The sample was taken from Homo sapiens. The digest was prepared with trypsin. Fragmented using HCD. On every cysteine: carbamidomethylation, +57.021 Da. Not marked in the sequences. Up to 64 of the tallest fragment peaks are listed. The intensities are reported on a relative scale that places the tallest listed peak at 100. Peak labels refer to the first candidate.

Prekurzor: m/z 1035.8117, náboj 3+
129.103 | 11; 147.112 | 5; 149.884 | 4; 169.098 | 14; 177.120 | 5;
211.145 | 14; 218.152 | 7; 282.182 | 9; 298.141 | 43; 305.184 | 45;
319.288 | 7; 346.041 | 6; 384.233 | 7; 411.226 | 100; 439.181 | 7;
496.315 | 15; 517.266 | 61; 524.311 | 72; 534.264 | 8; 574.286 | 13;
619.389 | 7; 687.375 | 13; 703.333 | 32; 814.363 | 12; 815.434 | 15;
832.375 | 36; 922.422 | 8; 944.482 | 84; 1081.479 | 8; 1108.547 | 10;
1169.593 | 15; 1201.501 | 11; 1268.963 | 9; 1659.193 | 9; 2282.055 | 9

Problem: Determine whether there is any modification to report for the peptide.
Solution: No.

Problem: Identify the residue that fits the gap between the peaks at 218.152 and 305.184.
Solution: The gap equals 87.032 and corresponds to serine (S), which has a residue mass of 87.032.

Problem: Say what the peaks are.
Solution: {"y1-H2O": 129.10, "y1": 147.11, "internal PA": 169.10, "b2": 211.15, "y2": 218.15, "b3": 282.18, "internal PAE": 298.14, "y3": 305.18, "b4": 411.23, "a5": 496.32, "y5": 517.27, "b5": 524.31, "b6": 687.38, "y7": 703.33, "y8-H2O": 814.36, "b7": 815.43, "y8": 832.38, "b8": 944.48, "y19^2+": 1081.48, "b10": 1169.59, "y21-NH3^2+": 1201.50}

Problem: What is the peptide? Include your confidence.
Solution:
1. LPAEIYQEPQPETEEEDFKEGEPDSAK (high)

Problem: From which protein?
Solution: Sterile alpha motif domain-containing protein 15 (SAMD15, Q9P1V8), residues 47 to 73.

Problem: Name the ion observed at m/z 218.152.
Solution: The peak at m/z 218.152 is assigned to y2, which represents the last 2 residues (AK), charge 1+.

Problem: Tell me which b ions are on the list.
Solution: b2, b3, b4, b5, b6, b7, b8 and b10.

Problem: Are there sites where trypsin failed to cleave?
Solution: The chain stayed uncut after K19, which makes 1.